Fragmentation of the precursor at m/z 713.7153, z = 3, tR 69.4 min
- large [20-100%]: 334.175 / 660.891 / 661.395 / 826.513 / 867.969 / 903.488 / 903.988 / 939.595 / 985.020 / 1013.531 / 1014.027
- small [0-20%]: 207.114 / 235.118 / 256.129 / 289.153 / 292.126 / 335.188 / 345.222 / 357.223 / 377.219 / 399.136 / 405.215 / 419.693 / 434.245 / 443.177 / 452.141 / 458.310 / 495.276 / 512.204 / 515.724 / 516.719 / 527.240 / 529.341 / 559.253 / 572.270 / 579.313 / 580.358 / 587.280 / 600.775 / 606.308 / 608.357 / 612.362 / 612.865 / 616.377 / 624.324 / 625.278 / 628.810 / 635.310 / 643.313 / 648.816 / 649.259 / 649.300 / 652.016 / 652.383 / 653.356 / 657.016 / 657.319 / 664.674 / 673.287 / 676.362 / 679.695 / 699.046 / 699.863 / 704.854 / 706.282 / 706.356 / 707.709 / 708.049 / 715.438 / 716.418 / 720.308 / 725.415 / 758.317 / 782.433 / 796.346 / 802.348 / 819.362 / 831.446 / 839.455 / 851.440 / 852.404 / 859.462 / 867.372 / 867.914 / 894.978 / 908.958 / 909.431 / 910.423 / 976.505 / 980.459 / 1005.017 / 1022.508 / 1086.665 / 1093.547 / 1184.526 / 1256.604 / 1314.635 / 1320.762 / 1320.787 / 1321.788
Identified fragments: 345.222 [y3 +AVR], 458.310 [y4 +I], 529.341 [y5 +A], 616.377 [y6 +S], 357.223 [y7^2+ +P], 826.513 [y8 +I], 939.595 [y9 +I], 1086.665 [y10 +F], 612.362 [y11^2+ +H], 1320.787 [y12 +P], 660.891 [y12^2+], 725.415 [y13^2+ +E], 782.433 [y14^2+ +N], 839.455 [y15^2+ +N], 867.969 [y16^2+ +G], 903.488 [y17^2+ +A], 985.020 [y18^2+ +Y], 657.016 [y18^3+], 1013.531 [y19^2+ +G], 334.175 [b3 +LGY], 405.215 [b4 +A], 819.362 [b8], 527.240 [b10^2+ +PH], 600.775 [b11^2+ +F], 657.319 [b12^2+ +I], 652.383 [y12-NH3^2+], 716.418 [y13-H2O^2+], 859.462 [y16-NH3^2+], 894.978 [y17-NH3^2+], 976.505 [y18-NH3^2+], 1005.017 [y19-NH3^2+], 559.253 [b6-NH3], 673.287 [b7-NH3], 802.348 [b8-NH3], 648.816 [b12-NH3^2+], 704.854 [b13-H2O^2+], 377.219 [a4], 707.709 [precursor-H2O^3+], 708.049 [precursor-NH3^3+], 235.118 [int(PH)], 256.129 [int(PSA)], 292.126 [int(GYA)], 608.357 [int(PHFII)], 612.865 [y11^2+ iso1], 661.395 [y12^2+ iso1], 903.988 [y17^2+ iso1], 1014.027 [y19^2+ iso1], 1321.788 [y12 iso1]
Best match: LGYAGNNEPHFIIPSAIAVR, very strong
Mods: none
Elemental formula: C98H151N27O27
Mass error: -1.5 ppm
Share of listed intensity explained: 81%
Cleavages seen: 17 of 19
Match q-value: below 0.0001
Observed mass: 2138.124 Da
Order taken from the database: A18-R20

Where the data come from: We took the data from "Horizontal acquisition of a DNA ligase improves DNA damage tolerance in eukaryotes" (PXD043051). Organism(s): Adineta vaga. Sample conditions: material: whole animal soluble protein extract. Protease: trypsin. Acquisition was done on timsTOF Pro.